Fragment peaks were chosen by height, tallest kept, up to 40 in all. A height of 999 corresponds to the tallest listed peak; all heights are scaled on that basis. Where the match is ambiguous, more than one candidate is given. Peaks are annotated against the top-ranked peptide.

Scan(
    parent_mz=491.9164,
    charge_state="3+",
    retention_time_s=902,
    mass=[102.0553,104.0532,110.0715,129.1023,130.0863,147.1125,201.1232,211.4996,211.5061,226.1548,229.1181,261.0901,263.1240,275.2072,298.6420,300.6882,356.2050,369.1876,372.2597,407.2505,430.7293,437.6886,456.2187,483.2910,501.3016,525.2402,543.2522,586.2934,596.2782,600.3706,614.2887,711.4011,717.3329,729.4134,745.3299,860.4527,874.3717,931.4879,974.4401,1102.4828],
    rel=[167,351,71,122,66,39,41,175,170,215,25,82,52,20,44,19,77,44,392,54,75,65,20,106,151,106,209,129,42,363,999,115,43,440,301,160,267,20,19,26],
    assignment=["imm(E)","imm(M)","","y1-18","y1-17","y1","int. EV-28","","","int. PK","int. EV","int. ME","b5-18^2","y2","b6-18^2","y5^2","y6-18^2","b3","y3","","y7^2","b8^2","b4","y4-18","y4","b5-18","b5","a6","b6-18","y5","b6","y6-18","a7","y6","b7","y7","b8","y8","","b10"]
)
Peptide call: RPDSSAMEVEPKK
Match confidence: very strong
Mods: none | Calculated mass: 1472.7293 Da | Precursor mass error: -1.3 ppm | Matched intensity: 92% | Residues the ladder does not order: R1-D3

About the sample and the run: Species of origin: Homo sapiens. The sample: strain: U2OS; material: cells; extract: SUMO-modified peptides enriched; method: Q Exactive HF, fractionated; fraction: fraction 2. Digested with trypsin. The method of fragmentation was HCD.